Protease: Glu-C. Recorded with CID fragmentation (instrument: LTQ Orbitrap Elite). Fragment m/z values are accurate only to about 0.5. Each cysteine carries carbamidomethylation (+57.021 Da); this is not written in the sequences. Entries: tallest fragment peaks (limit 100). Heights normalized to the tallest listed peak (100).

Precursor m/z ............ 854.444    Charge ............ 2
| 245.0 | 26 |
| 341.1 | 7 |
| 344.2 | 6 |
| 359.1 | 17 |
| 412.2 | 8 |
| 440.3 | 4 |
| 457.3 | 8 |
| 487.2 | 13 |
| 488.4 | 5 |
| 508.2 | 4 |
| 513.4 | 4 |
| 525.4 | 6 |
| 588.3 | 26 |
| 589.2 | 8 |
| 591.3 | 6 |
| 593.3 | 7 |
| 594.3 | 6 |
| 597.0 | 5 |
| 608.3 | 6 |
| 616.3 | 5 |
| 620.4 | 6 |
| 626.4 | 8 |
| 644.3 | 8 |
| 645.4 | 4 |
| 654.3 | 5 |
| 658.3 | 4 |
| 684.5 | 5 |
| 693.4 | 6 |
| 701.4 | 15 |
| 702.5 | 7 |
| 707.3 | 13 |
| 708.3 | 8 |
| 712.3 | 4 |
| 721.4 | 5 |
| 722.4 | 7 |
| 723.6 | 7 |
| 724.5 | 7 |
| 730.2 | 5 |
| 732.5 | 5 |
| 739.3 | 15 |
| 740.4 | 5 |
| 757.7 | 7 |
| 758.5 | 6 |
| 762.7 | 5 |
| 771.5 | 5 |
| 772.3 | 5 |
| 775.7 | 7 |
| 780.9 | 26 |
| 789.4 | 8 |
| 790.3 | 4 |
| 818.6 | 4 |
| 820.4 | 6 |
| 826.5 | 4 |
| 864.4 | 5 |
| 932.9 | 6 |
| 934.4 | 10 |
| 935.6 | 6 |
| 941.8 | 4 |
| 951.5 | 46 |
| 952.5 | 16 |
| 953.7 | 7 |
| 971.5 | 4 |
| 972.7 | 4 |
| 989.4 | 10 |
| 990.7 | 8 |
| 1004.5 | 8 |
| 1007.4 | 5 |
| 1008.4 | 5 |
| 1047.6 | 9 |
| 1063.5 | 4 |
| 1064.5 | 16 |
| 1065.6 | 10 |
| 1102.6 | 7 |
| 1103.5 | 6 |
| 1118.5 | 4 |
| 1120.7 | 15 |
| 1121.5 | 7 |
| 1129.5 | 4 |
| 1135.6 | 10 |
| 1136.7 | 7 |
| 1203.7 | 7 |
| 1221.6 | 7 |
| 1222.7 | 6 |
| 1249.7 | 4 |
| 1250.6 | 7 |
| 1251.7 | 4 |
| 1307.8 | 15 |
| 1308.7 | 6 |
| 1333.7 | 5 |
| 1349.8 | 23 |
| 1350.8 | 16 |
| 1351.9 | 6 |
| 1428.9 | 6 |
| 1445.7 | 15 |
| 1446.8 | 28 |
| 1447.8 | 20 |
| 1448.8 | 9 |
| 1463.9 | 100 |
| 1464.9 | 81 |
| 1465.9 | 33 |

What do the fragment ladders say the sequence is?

The 2+ precursor at m/z 854.444 corresponds to a neutral mass of 1706.873 Da.

Starting from water plus a proton (19.018), the y series reads from the C-terminus:
y2 245.0: +226.0 = a mass that would fit E + P, or L/I + L/I
y3 359.1: +114.1 = N
y4 487.2: +128.1 = K/Q
y5 588.3: +101.1 = T
y6 701.4: +113.1 = L/I
y7 864.4: +163.0 = Y
y8 951.5: +87.1 = S
y9 1064.5: +113.0 = L/I
y10 1135.6: +71.1 = A
y11 1250.6: +115.0 = D
y12 1307.8: +57.2 = G
Gap from the last y ion to MH+: 400.1 = a gap, not read here

In the b series, reading runs from the N-terminus and begins at a proton (1.007):
b(n) 644.3: +643.3 = a gap, not read here
b(n) 1007.4: +363.1 = a gap, not read here
b(n) 1120.7: +113.3 = L/I
b(n) 1221.6: +100.9 = T
b(n) 1349.8: +128.2 = K/Q
b(n) 1463.9: +114.1 = N
MH+ less water exceeds the last b ion by 226.0, corresponding to a mass that would fit E + P, or L/I + L/I

That gives (400.1 Da)GDALSYLT(K/Q)N(226.0 Da); these steps do not settle the rest. I and L are not distinguished.

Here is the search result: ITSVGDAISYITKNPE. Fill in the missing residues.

ITSV weighs 400.232, for the gap of 400.1.
PE weighs 226.095, for the gap of 226.0.
Peptide mass: 1706.873 Da (calculated).

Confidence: confident
What each peak is: y2 at 245.0; y3-18 at 341.1; y3 at 359.1; b5-18 at 440.3; y4 at 487.2; y4 isotope at 488.4; y5 at 588.3; y5 isotope at 589.2; a7 at 616.3; b7-18 at 626.4; b7 at 644.3; b7 isotope at 645.4; y6-17 at 684.5; y6 at 701.4; y6 isotope at 702.5; b15^2+ at 780.9; b9-18 at 826.5; y7 at 864.4; y8-17 at 934.4; y8-17 isotope at 935.6; y8 at 951.5; y8 isotope at 952.5; b10-18 at 989.4; b10 at 1007.4; y9-17 at 1047.6; y9 at 1064.5; y9 isotope at 1065.6; b11-18 at 1102.6; b11-18 isotope at 1103.5; y10-17 at 1118.5; b11 at 1120.7; b11 isotope at 1121.5; y10 at 1135.6; y10 isotope at 1136.7; b12-18 at 1203.7; b12 at 1221.6; b12 isotope at 1222.7; y11 at 1250.6; y11 isotope at 1251.7; y12 at 1307.8; y12 isotope at 1308.7; b13 at 1349.8; b13 isotope at 1350.8; b14-18 at 1445.7; b14-17 at 1446.8; b14-17 isotope at 1447.8; b14 at 1463.9; b14 isotope at 1464.9